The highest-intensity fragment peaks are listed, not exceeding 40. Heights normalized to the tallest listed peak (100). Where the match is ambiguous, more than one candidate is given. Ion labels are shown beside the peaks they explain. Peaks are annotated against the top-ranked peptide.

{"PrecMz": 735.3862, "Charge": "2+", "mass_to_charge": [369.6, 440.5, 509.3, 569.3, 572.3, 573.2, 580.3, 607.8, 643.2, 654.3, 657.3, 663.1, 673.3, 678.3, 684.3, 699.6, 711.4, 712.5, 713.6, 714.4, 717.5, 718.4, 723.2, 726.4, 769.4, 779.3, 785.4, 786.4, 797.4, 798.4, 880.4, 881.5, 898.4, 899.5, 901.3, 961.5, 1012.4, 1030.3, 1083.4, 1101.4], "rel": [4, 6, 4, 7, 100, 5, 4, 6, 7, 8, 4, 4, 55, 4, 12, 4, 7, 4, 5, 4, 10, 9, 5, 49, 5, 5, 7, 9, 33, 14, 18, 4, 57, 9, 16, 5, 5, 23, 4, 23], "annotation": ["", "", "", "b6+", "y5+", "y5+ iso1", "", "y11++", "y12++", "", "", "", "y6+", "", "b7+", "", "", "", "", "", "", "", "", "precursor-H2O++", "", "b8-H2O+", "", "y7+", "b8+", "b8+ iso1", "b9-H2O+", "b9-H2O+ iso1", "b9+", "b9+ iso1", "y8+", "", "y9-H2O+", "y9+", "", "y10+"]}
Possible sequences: {"ALAIAEDLTPNGER": "99%"}
Cleavages seen: 8 of 13
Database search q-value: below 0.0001
Measured neutral mass: 1468.758 Da
Order not fixed by the main ion series: A1-L2, P10-R14

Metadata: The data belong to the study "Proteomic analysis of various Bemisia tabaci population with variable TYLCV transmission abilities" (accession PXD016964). Source organism: Bemisia tabaci. Experimental condition: material: whole adult insects; medium: cotton seedlings. The peptides result from digestion with trypsin. Data acquired on LTQ Orbitrap Velos. Fragments were measured at unit resolution, so match them within 0.5 m/z.